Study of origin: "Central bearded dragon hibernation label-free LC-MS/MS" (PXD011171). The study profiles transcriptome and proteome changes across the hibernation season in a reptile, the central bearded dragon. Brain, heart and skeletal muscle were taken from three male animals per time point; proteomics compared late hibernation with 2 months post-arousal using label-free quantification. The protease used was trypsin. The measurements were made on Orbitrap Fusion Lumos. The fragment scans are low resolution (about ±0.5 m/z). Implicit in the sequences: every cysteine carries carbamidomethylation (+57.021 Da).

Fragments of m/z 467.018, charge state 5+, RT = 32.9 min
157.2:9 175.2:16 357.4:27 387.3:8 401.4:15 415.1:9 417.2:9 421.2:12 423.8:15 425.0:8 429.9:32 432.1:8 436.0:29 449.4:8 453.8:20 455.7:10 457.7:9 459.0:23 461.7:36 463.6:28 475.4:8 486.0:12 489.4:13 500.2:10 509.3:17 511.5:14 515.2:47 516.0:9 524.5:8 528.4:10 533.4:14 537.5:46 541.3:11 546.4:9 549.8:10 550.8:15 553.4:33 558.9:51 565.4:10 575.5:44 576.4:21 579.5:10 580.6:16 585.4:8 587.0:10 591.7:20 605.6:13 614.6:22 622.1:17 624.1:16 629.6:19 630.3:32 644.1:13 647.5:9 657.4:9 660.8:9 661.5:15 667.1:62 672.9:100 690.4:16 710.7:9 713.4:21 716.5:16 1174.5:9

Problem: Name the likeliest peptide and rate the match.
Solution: IAMENDDGRTEEEKHSSVQR [very strong]

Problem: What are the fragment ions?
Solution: {"y13^3": 515.2, "y14^3": 553.4, "p-H2O^5": 463.6, "y6^2": 357.4, "y6": 713.4, "y1": 175.2, "y18^3": 716.5, "y4": 489.4, "y8^2": 486.0, "y7^2": 421.2, "b5-H2O": 541.3, "a2 or y1-H2O": 157.2}

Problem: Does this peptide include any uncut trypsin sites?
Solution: 2 missed, following R9 and K14.